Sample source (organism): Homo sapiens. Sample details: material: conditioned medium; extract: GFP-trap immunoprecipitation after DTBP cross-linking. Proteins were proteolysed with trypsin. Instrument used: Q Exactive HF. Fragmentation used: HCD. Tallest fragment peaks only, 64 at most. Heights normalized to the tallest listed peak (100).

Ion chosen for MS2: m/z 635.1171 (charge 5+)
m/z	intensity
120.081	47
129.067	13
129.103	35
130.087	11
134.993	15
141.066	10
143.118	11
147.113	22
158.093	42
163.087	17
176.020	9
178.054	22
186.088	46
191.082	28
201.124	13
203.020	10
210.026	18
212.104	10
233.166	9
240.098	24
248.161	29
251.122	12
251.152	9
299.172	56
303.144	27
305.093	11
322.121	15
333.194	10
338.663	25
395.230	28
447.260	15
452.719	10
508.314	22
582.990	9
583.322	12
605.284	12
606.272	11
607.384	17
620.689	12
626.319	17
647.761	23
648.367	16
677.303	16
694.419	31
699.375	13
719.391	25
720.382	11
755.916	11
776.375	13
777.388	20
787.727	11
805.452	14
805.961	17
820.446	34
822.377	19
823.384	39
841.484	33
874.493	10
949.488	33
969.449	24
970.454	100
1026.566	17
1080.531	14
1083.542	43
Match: QQTQHAVEGDCDIHVLKQDGQFSVLFTK - good, 90%
Theoretical neutral mass: 3170.5455 Da | Share of listed intensity explained: 43% | Cleavages seen: 13 of 27 | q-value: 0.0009 | Protein: Alpha-2-HS-glycoprotein (AHSG, P12763) | Protein positions: 104-131 | Residues the ladder does not order: Q1-D12, K17-D19, G20-Q21
Assignments: 120.081 is imm(F), 129.103 is y1-H2O, 130.087 is y1-NH3, 147.113 is y1, 240.098 is b2-NH3, 248.161 is y2, 303.144 is b5-H2O 2+, 338.663 is b6-H2O 2+, 395.230 is y3, 447.260 is int FSVL, 452.719 is b8-H2O 2+, 508.314 is y4, 582.990 is y15 3+, 583.322 is y15 3+ isotope, 605.284 is b5-H2O, 607.384 is y5, 620.689 is y16 3+, 626.319 is y11-H2O 2+, 647.761 is b12-H2O 2+, 677.303 is b6-NH3, 694.419 is y6, 699.375 is y12 2+, 755.916 is y13 2+, 776.375 is b7-NH3, 805.452 is y14 2+, 805.961 is y14 2+ isotope, 822.377 is b15-H2O 2+, 841.484 is y7, 1026.566 is y9